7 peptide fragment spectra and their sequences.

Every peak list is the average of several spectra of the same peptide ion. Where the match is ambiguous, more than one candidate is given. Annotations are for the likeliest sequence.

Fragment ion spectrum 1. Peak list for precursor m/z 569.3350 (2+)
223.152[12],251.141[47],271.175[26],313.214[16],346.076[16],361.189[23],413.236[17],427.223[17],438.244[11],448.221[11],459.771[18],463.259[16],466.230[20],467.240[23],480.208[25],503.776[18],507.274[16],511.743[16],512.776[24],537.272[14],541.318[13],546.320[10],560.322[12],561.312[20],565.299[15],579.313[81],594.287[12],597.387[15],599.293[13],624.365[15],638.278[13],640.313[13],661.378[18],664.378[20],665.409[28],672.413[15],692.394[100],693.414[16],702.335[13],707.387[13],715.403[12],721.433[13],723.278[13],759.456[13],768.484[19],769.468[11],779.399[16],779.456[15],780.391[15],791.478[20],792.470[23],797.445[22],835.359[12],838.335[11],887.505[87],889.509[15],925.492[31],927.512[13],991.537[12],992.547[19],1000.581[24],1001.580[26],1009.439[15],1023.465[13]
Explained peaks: 672.41 = y6, 759.46 = y7, 887.51 = y8, 1000.58 = y9, 251.14 = b2, 466.23 = b4, 579.31 = b5, 692.39 = b6, 991.54 = b9, 541.32 = y5-18, 361.19 = b3-18, 448.22 = b4-18, 223.15 = a2, 438.24 = a4, 560.32 = p-18^2+, 413.24 = int. LVAE, 1001.58 = y9 13C
Match: HLQSILVAEK
Assignment confidence: confident
Runners-up: none found
Mods: none

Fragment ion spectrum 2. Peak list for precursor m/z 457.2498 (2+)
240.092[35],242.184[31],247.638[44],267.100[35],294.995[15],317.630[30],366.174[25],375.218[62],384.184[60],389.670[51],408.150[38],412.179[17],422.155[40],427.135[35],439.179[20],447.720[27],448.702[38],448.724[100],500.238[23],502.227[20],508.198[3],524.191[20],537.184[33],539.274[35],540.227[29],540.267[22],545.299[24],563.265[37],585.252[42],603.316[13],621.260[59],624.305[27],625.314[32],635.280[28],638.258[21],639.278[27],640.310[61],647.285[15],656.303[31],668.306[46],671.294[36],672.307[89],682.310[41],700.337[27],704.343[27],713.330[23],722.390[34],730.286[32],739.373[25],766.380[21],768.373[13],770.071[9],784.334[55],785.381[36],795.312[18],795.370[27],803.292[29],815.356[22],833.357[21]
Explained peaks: 375.22 = y3, 672.31 = y5, 785.38 = y6, 242.18 = b2, 539.27 = b4, 668.31 = b5, 384.18 = b6^2+, 247.64 = y4-18^2+, 768.37 = y6-17, 640.31 = a5, 448.72 = p-17^2+, 366.17 = int. HEV, 427.14 = int. C[Carbamidomethyl]HE
Match: KLC[Carbamidomethyl]HEVK
Assignment confidence: confident
Runners-up: none found
Mods: carbamidomethylation on C3

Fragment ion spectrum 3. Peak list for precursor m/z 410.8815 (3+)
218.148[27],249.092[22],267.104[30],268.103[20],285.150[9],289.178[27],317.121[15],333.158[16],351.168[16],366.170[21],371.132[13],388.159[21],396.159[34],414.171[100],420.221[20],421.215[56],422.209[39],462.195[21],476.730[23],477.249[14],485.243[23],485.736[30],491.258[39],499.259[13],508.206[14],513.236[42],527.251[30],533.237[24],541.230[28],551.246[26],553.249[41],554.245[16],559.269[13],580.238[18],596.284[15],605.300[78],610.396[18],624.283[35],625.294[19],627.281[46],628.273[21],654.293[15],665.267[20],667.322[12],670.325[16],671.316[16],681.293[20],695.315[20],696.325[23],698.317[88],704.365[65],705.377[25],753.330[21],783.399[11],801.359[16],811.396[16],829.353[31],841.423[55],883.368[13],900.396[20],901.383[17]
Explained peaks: 218.15 = y2, 420.22 = y4, 491.26 = y5, 605.30 = y6, 704.37 = y7, 841.42 = y8, 421.22 = y8^2+, 485.74 = y9^2+, 559.27 = y10^2+, 527.25 = b4, 811.40 = b7, 476.73 = y9-18^2+, 499.26 = a4, 783.40 = a7, 285.15 = int. VNA, 317.12 = int. NAM, 351.17 = int. HVN, 366.17 = int. EHV, 388.16 = int. NAMA, 396.16 = int. FEH-18, 414.17 = int. FEH, 422.21 = int. HVNA, 513.24 = int. FEHV, 705.38 = y7 13C
Match: IFEHVNAMAAK
Assignment confidence: confident
Runners-up: none found
Mods: none

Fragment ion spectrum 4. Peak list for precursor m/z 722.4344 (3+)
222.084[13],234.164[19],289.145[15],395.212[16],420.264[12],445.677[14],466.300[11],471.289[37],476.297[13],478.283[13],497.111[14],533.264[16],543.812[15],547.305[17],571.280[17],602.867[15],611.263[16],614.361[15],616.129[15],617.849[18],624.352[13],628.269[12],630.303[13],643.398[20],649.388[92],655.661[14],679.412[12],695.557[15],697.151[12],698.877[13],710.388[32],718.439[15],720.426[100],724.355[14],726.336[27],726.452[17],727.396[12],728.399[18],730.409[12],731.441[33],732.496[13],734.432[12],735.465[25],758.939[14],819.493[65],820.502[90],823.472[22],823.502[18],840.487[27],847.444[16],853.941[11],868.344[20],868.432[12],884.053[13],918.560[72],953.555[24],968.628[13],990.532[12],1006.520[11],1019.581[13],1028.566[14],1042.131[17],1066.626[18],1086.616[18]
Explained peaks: 649.39 = y5, 720.43 = y6, 819.49 = y7, 918.56 = y8, 731.44 = b6, 471.29 = int. PFLL
Match: IFPFLLAANLFVVAYVLVR
Assignment confidence: probable
Runners-up: none found
Mods: none

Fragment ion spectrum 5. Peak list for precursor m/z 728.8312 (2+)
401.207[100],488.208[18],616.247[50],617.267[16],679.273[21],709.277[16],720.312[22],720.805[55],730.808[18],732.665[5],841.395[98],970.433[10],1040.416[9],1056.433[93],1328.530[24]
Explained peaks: 401.21 = y3, 841.40 = y7, 970.43 = y8, 1328.53 = y12, 616.25 = b6, 1056.43 = b10, 720.31 = p-17^2+
Match: KDDGAEPEVDPER
Assignment confidence: probable
Runners-up: none found
Mods: none

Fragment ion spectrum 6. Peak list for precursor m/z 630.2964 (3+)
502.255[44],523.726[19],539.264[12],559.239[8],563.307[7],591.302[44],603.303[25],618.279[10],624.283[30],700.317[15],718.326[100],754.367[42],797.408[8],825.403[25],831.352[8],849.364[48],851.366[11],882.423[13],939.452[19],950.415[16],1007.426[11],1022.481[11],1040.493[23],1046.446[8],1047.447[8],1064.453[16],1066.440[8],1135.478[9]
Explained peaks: 502.26 = y5, 603.30 = y6, 718.33 = y7, 849.36 = y8, 950.42 = y9, 1007.43 = y10, 1064.45 = y11, 1135.48 = y12, 591.30 = b5, 754.37 = b6, 825.40 = b7, 882.42 = b8, 939.45 = b9, 1040.49 = b10, 700.32 = y7-18, 831.35 = y8-18, 1046.45 = y11-18, 523.73 = y11-18^2+, 559.24 = y12-18^2+, 1022.48 = b10-18, 563.31 = a5, 797.41 = a7, 624.28 = p-18^3+, 1047.45 = y11-18 13C
Match: KFESVYAGGTMDTPNSGK
Assignment confidence: confident
Runners-up: none found
Mods: none

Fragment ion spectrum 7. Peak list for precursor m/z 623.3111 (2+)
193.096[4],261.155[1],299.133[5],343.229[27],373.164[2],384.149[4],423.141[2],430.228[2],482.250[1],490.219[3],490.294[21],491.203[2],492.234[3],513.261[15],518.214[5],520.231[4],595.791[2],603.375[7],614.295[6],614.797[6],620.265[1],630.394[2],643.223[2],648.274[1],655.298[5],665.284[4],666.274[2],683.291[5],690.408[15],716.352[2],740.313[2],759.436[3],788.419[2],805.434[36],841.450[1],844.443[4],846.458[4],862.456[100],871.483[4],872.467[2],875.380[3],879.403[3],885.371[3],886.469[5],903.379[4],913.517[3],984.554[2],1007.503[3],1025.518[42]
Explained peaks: 343.23 = y3, 490.29 = y4, 603.38 = y5, 690.41 = y6, 805.43 = y7, 862.46 = y8, 1025.52 = y9, 513.26 = y9^2+, 384.15 = b3, 643.22 = b6, 903.38 = b8, 844.44 = y8-18, 1007.50 = y9-18, 885.37 = b8-18, 193.10 = a2, 875.38 = a8, 614.30 = p-18^2+, 261.16 = int. IF, 373.16 = int. GN[Deamidated]SI, 423.14 = int. YGN[Deamidated]S, 614.80 = p-18^2+ 13C
Match: GYYGN[Deamidated]SIFPVK
Assignment confidence: confident
Runners-up: none found
Mods: deamidation on N5

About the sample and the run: The sample material stems from Zea mays. Fragmentation | CID.